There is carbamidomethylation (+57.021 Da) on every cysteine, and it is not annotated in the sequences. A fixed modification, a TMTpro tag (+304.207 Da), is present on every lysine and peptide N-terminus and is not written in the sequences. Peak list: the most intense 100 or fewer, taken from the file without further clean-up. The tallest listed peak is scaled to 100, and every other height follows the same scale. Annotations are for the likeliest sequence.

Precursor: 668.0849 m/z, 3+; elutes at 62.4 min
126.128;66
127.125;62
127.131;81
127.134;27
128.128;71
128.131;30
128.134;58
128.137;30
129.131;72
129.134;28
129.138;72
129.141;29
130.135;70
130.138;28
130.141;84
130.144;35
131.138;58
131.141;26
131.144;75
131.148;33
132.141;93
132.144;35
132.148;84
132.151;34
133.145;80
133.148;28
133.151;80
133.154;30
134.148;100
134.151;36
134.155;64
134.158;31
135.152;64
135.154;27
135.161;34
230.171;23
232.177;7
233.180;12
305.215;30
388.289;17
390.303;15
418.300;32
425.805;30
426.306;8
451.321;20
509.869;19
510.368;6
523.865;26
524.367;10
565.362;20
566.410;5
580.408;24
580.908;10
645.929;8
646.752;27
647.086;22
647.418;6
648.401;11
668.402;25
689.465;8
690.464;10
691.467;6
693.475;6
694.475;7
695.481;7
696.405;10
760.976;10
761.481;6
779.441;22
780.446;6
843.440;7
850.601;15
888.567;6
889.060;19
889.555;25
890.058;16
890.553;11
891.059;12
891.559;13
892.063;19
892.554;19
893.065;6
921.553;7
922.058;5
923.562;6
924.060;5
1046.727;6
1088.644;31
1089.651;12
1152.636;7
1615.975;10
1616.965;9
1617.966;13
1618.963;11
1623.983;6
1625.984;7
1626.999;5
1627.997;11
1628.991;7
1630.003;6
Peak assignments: 134.15 is reporter, 132.14 is reporter, 130.14 is reporter, 132.15 is reporter, 127.13 is reporter, 133.15 is reporter, 133.15 is reporter, 131.14 is reporter, 129.14 is reporter, 129.13 is reporter, 128.13 is reporter, 130.14 is reporter, 126.13 is reporter, 135.15 is reporter, 134.16 is reporter, 127.13 is reporter, 131.14 is reporter, 128.13 is reporter, 134.15 is reporter, 132.14 is reporter, 130.14 is reporter, 135.16 is reporter, 132.15 is reporter, 131.15 is reporter, 418.30 is b1, 1088.64 is y7-CH4SO, 134.16 is reporter, 425.81 is b2 2+, 128.14 is reporter, 133.15 is reporter, 128.13 is reporter, 305.22 is cleaved tag, 129.14 is reporter, 133.15 is reporter, 130.14 is reporter, 129.13 is reporter, 127.13 is reporter, 135.15 is reporter, 646.75 is prec-CH4SO 3+, 523.87 is b4 2+, 131.14 is reporter, 580.41 is b5 2+, 647.09 is prec-CH4SO 3+ iso1, 779.44 is y4-CH4SO, 451.32 is y1, 565.36 is y2, 390.30 is a1, 850.60 is b2, 1089.65 is y7-CH4SO iso1, 648.40 is y3-CH4SO, 524.37 is b4 2+ iso1, 580.91 is b5 2+ iso1, 645.93 is b6 2+, 426.31 is b2 2+ iso1, 1152.64 is y7, 843.44 is y4, 780.45 is y4-CH4SO iso1, 1046.73 is b4, 647.42 is prec-CH4SO 3+ iso2
Peptide call: IKPVLMM(+15.99)NK, probability 95%; alternatively IKPVLM(+15.99)MNK, probability 5%
Molecular formula: C72[13C]21H163N15[15N]6O21S2
Theoretical neutral mass: 2001.2300 Da
Share of listed intensity explained: 84%
Backbone bonds with an ion: 7 of 8
From protein: Elongation factor 2 (EEF2, P13639)
Protein's organism: Homo sapiens
Observed mass: 2001.233 Da
Stretches of unproven order: P3-V4

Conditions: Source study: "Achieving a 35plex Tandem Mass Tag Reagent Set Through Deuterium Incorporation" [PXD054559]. Taxon: Homo sapiens. The sample: material: cells. Proteins were proteolysed with trypsin. MS2 fragmentation method: HCD.